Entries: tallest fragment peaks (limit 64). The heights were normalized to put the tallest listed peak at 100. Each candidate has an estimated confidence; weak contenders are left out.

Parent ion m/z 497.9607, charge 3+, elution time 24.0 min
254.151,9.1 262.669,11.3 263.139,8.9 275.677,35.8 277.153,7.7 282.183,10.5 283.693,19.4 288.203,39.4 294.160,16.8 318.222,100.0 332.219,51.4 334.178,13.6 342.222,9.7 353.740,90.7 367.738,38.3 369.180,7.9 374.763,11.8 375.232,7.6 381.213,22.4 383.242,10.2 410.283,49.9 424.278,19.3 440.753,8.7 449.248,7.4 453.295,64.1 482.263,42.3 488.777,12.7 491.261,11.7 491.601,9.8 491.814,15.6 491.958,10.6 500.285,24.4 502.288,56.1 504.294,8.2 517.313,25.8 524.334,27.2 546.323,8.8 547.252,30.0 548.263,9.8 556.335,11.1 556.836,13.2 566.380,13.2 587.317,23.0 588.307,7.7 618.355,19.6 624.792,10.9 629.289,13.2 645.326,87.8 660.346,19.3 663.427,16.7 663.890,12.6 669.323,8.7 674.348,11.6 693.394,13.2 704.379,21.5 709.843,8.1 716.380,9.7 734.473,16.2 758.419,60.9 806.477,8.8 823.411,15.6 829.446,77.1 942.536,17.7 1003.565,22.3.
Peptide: ARPKPLALYTFSK
P(correct): 0.99
Calculated monoisotopic mass: 1490.8609 Da; Mass error: -0.4 ppm; Explained intensity: 40%; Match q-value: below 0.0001; Precursor neutral mass: 1490.860 Da; Residues the ladder does not order: A1-K4, F11-K13
Peak labels:
  275.677 b5++
  282.183 internal PLA
  332.219 b6++
  367.738 b7++
  381.213 y3
  424.278 b8++
  453.295 b4
  482.263 y4
  491.958 precursor-H2O+++
  556.335 b10++
  556.836 b10++ isotope
  645.326 y5
  663.427 b6
  734.473 b7
  758.419 y6
  829.446 y7
  942.536 y8

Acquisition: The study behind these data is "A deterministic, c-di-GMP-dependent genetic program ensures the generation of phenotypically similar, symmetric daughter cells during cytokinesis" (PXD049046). This one is from Myxococcus xanthus. Experimental condition: material: cells; treatment: biotin 100 µM and cephalexin 35 µg/ml; time: 4 h; medium: 1% CTT liquid medium; extract: streptavidin enrichment of biotinylated proteins, on-bead tryptic digest. The protein sample was treated with trypsin for digestion. MS/MS on Orbitrap Exploris 480, fragmentation by HCD.